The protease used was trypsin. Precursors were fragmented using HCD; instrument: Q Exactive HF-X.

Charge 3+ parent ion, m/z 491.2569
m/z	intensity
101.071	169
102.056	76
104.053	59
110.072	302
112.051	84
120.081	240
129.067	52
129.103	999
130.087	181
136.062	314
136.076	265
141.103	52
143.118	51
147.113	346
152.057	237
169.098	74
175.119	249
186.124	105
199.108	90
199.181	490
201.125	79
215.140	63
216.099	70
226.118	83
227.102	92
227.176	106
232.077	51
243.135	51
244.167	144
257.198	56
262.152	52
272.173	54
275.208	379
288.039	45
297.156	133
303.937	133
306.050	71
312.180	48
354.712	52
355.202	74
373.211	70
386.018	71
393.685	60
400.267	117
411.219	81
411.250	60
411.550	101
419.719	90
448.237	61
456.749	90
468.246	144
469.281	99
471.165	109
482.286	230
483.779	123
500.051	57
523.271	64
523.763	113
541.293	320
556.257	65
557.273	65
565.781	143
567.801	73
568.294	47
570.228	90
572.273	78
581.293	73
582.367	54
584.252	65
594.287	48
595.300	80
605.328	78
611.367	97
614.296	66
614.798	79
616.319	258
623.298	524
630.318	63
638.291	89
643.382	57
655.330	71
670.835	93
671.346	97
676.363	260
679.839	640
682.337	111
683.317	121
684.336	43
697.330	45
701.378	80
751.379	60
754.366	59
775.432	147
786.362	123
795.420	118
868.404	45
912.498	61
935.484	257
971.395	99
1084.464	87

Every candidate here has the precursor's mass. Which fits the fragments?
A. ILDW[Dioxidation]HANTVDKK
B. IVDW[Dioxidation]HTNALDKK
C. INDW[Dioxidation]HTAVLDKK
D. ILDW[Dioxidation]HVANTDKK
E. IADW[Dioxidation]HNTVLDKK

It is D, ILDW[Dioxidation]HVANTDKK. Ion types: b and y; matched: 10 for A, 4 for B, 3 for C, 12 for D and 3 for E.

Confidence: 0.90
Identified fragments: immonium H 110.072, y1-H2O 129.103, y1-NH3 130.087, y1 147.113, a2 199.181, b2 227.176, y2-H2O 257.198, y2 275.208, y3-NH3 373.211, y8-NH3^2+ 448.237, y8^2+ 456.749, DW[Dioxidation]H internal 471.165, y9-NH3^2+ 557.273, y9^2+ 565.781, DW[Dioxidation]HV internal 570.228, LDW[Dioxidation]H internal 584.252, y5 605.328, y10-H2O^2+ 614.296, y10-H2O^2+ iso1 614.798, y10^2+ 623.298, y11-H2O^2+ 670.835, y6 676.363, y11^2+ 679.839, b5 697.330, y7 775.432, y8 912.498